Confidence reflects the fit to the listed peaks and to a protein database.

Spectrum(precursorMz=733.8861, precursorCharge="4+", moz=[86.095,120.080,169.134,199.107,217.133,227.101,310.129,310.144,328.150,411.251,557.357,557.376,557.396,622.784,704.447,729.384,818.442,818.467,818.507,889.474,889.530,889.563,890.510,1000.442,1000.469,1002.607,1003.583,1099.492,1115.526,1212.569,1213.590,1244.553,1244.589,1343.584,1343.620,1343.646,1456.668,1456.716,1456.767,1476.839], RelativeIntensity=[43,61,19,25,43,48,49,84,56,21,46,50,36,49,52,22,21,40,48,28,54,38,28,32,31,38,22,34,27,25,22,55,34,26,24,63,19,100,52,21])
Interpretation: IMLSFHEEQEVLPETFLANFPSLIK - good
Precursor error: +2.1 ppm
Share of listed intensity explained: 46%
Bonds covered: 10 of 24
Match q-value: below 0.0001
Measured neutral mass: 2931.515 Da
Peak labels:
86.095: imm(L/I)
120.080: imm(F)
217.133: a(2)
328.150: internal-PET
557.357: y(5)
622.784: b(10)++
704.447: y(6)
729.384: b(6)
818.467: y(7)
889.530: y(8)
1002.607: y(9)
1115.526: b(9)
1244.553: b(10)
1343.620: b(11)
1456.716: b(12)
1476.839: y(13)

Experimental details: Origin (species): Homo sapiens. The sample: material: induced pluripotent stem cells; strain: 32R1-P32. Protease used: trypsin. The peptides were measured on TripleTOF 5600.